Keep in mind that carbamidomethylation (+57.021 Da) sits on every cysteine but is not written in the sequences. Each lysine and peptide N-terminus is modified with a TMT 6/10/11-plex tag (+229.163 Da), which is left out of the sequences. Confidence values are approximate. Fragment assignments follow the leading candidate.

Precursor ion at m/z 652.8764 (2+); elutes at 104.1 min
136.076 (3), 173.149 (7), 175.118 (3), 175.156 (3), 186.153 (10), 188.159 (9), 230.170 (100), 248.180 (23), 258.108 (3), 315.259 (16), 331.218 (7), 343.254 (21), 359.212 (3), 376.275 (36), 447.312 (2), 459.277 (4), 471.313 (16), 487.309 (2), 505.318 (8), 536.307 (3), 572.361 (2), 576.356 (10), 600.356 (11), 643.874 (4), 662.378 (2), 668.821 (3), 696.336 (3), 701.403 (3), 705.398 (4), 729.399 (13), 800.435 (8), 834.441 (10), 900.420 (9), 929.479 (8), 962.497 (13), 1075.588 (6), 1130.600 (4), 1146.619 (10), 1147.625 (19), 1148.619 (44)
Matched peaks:
m/z 376.275: y1
m/z 505.318: y2
m/z 576.356: y3
m/z 705.398: y4
m/z 962.497: y6
m/z 343.254: b1
m/z 600.356: b3
m/z 729.399: b4
m/z 800.435: b5
m/z 929.479: b6
m/z 487.309: y2-H2O
m/z 315.259: a1
m/z 572.361: a3
m/z 701.403: a4
m/z 643.874: p-H2O++
m/z 230.170: cleaved tag
Likeliest peptide: LEQEAEK
Chance of being right: 35%
Other candidates: LQEEEAK - 35%
Precursor neutral mass: 1303.738 Da

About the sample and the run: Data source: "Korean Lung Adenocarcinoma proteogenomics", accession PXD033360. This sample is of Homo sapiens origin. Sample conditions: material: lung tissue; clinical group: never-smoker lung adenocarcinoma without EGFR or ALK alteration; extract: tryptic peptides, high-pH reversed-phase fraction, global proteome; fraction: 22. Protease: trypsin. Instrument: Q Exactive; fragmentation: HCD.